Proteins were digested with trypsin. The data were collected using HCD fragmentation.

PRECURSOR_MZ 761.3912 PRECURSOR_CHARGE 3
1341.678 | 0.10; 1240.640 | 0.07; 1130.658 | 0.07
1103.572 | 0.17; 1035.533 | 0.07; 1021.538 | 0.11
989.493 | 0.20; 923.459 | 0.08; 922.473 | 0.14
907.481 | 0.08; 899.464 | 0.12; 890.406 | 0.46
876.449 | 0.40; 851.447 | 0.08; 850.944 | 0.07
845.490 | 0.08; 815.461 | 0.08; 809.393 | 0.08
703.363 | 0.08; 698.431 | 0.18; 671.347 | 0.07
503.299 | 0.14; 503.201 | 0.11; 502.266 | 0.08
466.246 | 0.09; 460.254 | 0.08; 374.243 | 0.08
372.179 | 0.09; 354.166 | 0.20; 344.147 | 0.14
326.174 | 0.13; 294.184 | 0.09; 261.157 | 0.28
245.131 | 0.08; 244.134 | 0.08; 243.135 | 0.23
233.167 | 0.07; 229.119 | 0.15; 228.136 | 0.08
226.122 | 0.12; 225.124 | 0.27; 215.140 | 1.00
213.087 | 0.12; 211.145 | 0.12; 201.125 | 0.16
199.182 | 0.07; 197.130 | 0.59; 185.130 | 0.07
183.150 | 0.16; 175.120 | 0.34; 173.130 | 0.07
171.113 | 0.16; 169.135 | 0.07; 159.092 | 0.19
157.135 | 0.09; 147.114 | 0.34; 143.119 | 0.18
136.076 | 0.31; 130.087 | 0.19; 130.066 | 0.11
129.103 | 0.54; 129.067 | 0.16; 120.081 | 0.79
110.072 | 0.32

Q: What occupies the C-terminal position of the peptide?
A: K = lysine.

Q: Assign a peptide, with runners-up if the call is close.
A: EIEIDDLITHNLPFEEINK - 99%

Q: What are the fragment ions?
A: y(1) = 147.11, y(2) = 261.16, y(3) = 374.24, y(7) = 876.45, y(9) = 1103.57, y(10) = 1240.64, y(11) = 1341.68, y(11)++ = 671.35, y(15)++ = 899.46, b(2) = 243.14, b(3) = 372.18, y(1)-H2O = 129.10, y(1)-NH3 = 130.09, y(2)-NH3 = 244.13, b(2)-H2O = 225.12, b(3)-H2O = 354.17, a(2) = 215.14, internal LP-CO = 183.15, internal ID-CO = 201.13, internal LP = 211.15, internal NL = 228.14, internal ID = 229.12, internal PF = 245.13, internal IDD = 344.15, internal ITHN = 466.25, imm(H) = 110.07, imm(F) = 120.08

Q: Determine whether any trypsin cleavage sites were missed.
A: None.

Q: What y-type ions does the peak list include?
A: y1, y2, y3, y7, y9, y10, y11 and y15.